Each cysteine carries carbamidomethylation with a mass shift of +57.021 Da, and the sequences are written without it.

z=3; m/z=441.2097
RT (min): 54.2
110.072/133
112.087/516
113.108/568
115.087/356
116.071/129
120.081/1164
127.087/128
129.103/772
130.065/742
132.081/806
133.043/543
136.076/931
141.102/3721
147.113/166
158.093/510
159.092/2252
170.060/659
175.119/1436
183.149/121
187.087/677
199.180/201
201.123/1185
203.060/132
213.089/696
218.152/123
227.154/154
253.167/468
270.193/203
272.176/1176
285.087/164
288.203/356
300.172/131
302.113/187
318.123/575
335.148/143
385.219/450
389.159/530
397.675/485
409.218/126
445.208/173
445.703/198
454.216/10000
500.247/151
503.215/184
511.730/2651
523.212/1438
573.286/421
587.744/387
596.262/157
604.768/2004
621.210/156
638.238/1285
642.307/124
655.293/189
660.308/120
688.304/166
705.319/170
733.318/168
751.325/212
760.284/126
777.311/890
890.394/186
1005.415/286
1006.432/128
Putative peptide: LWDIRDGMCR
Estimated confidence: 0.99
Modifications: only the fixed ones
Elemental formula: C55H88N18O16S2
Calculated mass: 1320.6067 Da
Protein: Guanine nucleotide-binding protein subunit beta (DPMN_124226, A0A9D4GV91)
Protein's organism: Dreissena polymorpha
Precursor neutral mass: 1320.607 Da
Order taken from the database: G7-M8
Marked peaks:
y7++	454.216
y8++	511.730
imm. W	159.092
y9++	604.768
y4	523.212
y1	175.119
y5	638.238
a2	272.176
y6-NH3	777.311
y2-NH3	318.123
imm. C(cam)	133.043
y6-NH3++	389.159
imm. R-NH3	112.087
y1-NH3	158.093
y6++	397.675
internal DIR	385.219
y8-NH3	1005.415
internal IR	270.193
y7-NH3++	445.703
internal WD	302.113
y7-NH3	890.394
y8-NH3++	503.215
y7-H2O++	445.208
y9-NH3++	596.262
y5-NH3	621.210
internal DIRD	500.247
y2	335.148
b2	300.172

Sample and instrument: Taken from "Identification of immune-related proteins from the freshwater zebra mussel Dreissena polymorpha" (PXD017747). Taxon: Dreissena polymorpha. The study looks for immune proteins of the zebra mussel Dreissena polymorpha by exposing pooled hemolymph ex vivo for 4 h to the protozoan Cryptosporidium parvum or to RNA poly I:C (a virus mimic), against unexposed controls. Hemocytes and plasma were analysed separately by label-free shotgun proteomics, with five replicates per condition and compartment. The peptides result from digestion with trypsin. Acquired on Q Exactive HF.